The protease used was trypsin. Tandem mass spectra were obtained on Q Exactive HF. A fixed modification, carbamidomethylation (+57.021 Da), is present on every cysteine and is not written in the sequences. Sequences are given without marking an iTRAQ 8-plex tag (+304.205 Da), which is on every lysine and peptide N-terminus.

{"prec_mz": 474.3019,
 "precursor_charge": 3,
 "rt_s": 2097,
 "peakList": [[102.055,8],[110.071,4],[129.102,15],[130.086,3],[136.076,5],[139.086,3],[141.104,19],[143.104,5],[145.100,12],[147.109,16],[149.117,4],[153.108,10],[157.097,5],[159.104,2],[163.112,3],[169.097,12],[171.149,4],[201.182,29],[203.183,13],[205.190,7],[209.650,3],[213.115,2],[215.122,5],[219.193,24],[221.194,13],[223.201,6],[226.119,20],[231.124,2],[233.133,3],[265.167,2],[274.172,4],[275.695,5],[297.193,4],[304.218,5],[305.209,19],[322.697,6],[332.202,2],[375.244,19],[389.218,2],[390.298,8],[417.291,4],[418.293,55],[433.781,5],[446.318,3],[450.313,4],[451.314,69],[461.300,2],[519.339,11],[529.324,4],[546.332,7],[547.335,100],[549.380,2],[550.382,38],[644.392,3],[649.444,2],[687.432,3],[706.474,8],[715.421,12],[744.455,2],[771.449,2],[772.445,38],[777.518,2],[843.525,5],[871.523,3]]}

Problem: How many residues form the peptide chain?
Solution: Residue count: 8.

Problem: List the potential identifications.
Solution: {"LEPAGVVK": "confident"}

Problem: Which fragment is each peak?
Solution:
y1 +K	451.31
y2 +V	550.38
y2(2+)	275.70
y3 +V	649.44
y4 +G	706.47
y5 +A	777.52
b1 +L	418.29
b2 +E	547.34
b3 +P	644.39
b4 +A	715.42
b5 +G	772.45
b6 +V	871.52
b2-H2O	529.32
a1	390.30
a2	519.34
a4	687.43
a5	744.46
internal GV-CO	129.10
internal GV	157.10
internal PA	169.10
internal PAG	226.12
Imm-E	102.06
tag ion	305.21

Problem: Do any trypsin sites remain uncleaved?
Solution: Count: 0.